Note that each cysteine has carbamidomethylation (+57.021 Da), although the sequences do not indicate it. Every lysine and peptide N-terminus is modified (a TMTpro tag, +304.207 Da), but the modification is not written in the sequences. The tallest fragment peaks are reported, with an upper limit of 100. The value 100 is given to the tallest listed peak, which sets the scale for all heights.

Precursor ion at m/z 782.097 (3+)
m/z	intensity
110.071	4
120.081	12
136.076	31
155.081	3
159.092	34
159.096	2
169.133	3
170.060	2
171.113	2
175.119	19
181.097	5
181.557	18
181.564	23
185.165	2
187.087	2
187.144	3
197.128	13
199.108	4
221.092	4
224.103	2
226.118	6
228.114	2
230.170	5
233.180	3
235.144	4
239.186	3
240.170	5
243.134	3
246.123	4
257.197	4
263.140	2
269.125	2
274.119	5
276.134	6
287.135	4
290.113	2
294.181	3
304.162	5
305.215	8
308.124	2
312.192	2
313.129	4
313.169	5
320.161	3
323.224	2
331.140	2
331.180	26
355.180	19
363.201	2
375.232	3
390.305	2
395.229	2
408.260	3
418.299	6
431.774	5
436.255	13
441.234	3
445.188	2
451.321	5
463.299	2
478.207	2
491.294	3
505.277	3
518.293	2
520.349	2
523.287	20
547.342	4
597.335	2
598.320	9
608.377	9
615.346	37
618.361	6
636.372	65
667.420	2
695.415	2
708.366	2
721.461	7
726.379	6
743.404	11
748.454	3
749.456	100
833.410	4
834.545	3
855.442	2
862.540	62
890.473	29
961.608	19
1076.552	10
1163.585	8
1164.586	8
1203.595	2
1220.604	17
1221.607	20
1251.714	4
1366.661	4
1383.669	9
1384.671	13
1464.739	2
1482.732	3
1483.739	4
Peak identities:
175.119 → y1
304.162 → y2
518.293 → y4
615.346 → y5
743.404 → y6
890.473 → y7
1076.552 → y8
1163.585 → y9
1220.604 → y10
1383.669 → y11
1482.732 → y12
436.255 → b1
523.287 → b2
636.372 → b3
749.456 → b4
862.540 → b5
961.608 → b6
287.135 → y2-NH3
597.335 → y5-H2O
598.320 → y5-NH3
726.379 → y6-NH3
363.201 → y6-H2O^2
1464.739 → y12-H2O
505.277 → b2-H2O
618.361 → b3-H2O
408.260 → a1
608.377 → a3
721.461 → a4
834.545 → a5
171.113 → internal PT-CO
181.097 → internal PT-H2O
199.108 → internal PT
221.092 → internal YG
226.118 → internal QP
235.144 → internal VY-CO
243.134 → internal IE
246.123 → internal SW-CO
263.140 → internal VY
274.119 → internal SW
276.134 → internal FQ
290.113 → internal YGS-H2O
294.181 → internal PTI-H2O
308.124 → internal YGS
312.192 → internal PTI
313.129 → internal GSW-H2O
320.161 → internal VYG
331.140 → internal GSW
441.234 → internal PTIE
478.207 → internal GSWF
120.081 → imm F
136.076 → imm Y
159.092 → imm W
305.215 → cleaved tag
1164.586 → y9 iso1
1221.607 → y10 iso1
1384.671 → y11 iso1
1483.739 → y12 iso1
Peptide call: MSLLLVYGSWFQPTIER
Estimated confidence: 99%
Close rivals: nothing close
Stretches of unproven order: T14-I15

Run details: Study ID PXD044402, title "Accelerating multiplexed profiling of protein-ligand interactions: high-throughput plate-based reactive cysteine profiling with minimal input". organism=Homo sapiens. Sample details: strain: HEK293T; material: cell lysate; extract: DBIA-labelled cysteine peptides, streptavidin enrichment. Protease for the digest: trypsin. Fragmentation was carried out by HCD, with Orbitrap Eclipse as the instrument.